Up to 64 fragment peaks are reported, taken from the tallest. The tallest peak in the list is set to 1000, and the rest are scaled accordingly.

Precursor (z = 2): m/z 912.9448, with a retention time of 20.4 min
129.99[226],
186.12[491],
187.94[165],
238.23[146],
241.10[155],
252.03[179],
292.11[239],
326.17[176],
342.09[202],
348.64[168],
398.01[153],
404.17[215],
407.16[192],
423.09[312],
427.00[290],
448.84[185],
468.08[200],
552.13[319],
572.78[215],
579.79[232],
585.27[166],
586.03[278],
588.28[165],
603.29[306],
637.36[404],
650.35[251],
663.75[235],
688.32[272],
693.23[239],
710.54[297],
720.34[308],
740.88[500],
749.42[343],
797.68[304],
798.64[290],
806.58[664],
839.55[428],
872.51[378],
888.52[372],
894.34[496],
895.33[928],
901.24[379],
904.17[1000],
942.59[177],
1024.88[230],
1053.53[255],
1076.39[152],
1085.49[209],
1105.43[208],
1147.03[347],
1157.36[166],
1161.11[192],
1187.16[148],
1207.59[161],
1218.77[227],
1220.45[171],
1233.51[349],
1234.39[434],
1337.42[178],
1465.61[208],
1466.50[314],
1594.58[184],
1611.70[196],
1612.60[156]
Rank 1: NVSQYKEHVTSEFEK (moderate)
Measured neutral mass: 1823.875 Da
Matched peaks:
mz,ion
423.09,y3
552.13,y4
839.55,y7
1105.43,y9
1233.51,y10
1611.70,y13
806.58,y13++
720.34,b6
1085.49,b9
637.36,b11++
129.99,y1-NH3
1594.58,y13-NH3
186.12,a2
904.17,precursor-H2O++
1612.60,y13 iso1

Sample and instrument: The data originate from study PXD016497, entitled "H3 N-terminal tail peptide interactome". The biological source of the sample is Xenopus laevis. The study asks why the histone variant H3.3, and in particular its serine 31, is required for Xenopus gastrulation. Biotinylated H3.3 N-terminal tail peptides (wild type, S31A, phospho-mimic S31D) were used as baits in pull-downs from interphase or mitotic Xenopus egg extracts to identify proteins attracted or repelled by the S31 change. Experimental condition: material: egg extract; extract: biotinylated H3.3 N-terminal tail peptide pull-down, streptavidin beads. Enzyme used for proteolysis: trypsin. The fragmentation method was HCD, and the measurements were made on Orbitrap Fusion. Low-resolution MS/MS; allow 0.5 m/z on fragment masses.